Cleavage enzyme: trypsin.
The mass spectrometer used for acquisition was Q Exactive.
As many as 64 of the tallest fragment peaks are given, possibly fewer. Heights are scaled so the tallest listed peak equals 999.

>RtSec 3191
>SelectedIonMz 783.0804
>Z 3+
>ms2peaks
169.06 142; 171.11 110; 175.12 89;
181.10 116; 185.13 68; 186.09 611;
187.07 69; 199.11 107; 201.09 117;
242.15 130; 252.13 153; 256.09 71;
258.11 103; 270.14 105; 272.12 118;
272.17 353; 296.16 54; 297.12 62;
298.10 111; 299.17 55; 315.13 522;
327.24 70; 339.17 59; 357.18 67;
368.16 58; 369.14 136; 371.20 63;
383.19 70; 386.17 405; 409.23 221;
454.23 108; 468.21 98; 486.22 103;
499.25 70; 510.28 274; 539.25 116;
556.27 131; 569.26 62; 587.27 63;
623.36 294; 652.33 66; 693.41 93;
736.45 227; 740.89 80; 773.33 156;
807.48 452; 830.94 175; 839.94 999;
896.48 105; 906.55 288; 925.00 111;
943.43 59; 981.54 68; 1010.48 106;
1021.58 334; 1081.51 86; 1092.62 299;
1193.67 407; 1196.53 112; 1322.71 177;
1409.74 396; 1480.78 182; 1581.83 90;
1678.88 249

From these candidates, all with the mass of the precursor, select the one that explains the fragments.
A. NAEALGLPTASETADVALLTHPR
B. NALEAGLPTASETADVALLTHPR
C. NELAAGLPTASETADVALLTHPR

NAEALGLPTASETADVALLTHPR, listed as A.

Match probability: 0.99
Identified fragments:
mz,ion
839.94,y16++
186.09,b2
315.13,b3
807.48,y7
1193.67,y11
386.17,b4
1409.74,y13
272.17,y2
1021.58,y9
1092.62,y10
623.36,y5
906.55,y8
510.28,y4
1678.88,y16
736.45,y6
409.23,y3
1480.78,y14
1322.71,y12
830.94,y16-H2O++
252.13,internal-PTA-H2O
169.06,b2-NH3
369.14,b4-NH3
556.27,b6
242.15,internal-ALG
272.12,internal-AEA
201.09,internal-AE
181.10,internal-PT-H2O
539.25,b6-NH3
925.00,y18++
298.10,b3-NH3
171.11,internal-LG
199.11,internal-PT
270.14,internal-PTA
896.48,y17++
486.22,internal-PTASE
1581.83,y15
175.12,y1
740.89,y14++
499.25,b5
187.07,internal-AD
981.54,y19++
185.13,internal-AL
357.18,internal-PTAS
652.33,b7-NH3
371.20,internal-EALG
587.27,internal-PTASET
297.12,b3-H2O
368.16,b4-H2O